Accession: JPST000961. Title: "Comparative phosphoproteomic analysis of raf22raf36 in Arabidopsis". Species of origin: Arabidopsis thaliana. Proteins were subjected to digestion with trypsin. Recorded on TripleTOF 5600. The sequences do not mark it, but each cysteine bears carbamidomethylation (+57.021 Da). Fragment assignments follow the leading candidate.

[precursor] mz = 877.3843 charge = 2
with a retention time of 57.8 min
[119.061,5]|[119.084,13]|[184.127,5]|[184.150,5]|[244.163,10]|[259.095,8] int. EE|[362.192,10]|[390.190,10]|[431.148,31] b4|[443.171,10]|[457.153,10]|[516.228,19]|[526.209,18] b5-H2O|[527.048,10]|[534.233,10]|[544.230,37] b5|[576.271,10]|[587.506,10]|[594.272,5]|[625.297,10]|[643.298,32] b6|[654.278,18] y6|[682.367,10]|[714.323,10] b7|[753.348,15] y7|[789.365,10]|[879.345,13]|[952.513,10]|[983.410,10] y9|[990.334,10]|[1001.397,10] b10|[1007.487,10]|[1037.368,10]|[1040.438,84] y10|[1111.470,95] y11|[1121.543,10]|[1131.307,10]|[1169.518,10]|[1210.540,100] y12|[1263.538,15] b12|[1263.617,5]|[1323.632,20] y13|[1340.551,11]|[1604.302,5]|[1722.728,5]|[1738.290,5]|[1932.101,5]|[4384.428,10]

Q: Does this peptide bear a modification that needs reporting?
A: Yes, record deamidation on N1.

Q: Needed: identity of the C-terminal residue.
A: R, arginine.

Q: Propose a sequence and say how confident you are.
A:
1. N[Deamidated]GEEIVAGDDVYGGSDR: 90%

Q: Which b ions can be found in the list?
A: b4, b5, b6, b7, b10 and b12.